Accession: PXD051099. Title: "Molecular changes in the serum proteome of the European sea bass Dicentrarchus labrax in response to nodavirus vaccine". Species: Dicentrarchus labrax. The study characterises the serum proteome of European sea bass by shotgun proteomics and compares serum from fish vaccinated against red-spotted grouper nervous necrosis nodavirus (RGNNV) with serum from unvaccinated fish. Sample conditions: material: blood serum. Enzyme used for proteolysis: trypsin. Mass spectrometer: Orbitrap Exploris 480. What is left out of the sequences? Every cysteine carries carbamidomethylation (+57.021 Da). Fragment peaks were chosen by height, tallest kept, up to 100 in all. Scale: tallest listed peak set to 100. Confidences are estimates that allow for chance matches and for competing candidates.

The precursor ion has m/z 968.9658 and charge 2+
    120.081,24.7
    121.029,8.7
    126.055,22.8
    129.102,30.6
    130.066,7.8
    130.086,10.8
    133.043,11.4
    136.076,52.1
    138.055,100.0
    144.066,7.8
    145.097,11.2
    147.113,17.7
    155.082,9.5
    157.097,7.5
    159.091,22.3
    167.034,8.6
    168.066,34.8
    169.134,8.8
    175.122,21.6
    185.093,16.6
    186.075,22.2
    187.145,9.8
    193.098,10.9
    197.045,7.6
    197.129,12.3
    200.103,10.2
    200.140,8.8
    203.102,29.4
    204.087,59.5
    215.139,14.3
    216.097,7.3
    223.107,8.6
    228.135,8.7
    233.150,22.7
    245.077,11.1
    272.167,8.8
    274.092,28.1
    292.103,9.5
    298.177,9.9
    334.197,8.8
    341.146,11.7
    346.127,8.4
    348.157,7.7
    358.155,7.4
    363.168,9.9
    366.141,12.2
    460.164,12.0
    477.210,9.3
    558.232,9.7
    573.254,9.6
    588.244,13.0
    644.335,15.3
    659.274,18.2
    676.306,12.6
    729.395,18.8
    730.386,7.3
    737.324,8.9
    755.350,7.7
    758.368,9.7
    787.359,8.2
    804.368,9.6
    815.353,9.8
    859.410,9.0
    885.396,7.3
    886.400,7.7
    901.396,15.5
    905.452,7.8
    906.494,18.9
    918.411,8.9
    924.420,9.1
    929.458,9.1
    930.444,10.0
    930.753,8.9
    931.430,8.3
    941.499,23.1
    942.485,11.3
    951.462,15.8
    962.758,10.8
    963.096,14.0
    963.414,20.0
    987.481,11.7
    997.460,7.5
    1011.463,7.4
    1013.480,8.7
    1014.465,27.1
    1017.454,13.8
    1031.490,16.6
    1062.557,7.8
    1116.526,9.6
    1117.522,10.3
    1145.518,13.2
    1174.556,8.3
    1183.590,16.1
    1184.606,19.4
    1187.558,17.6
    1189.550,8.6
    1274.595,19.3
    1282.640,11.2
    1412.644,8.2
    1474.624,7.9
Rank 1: QAYNQAQNINTDEITTL [firm]
Formula: C81H129N23O32; Theoretical neutral mass: 1935.9174 Da; Matched intensity: 17%; Cleavages seen: 9 of 16; Protein's organism: Dicentrarchus labrax; Peptide ends: one end was not made by the enzyme
Peak identities:
233.150,y2+
334.197,y3+
200.103,b2+
363.168,b3+
477.210,b4+
676.306,b6+
804.368,b7+
918.411,b8+
1031.490,b9+
215.139,y2-H2O+
588.244,b5-NH3+
659.274,b6-NH3+
1013.480,b9-H2O+
1014.465,b9-NH3+
136.076,Y immonium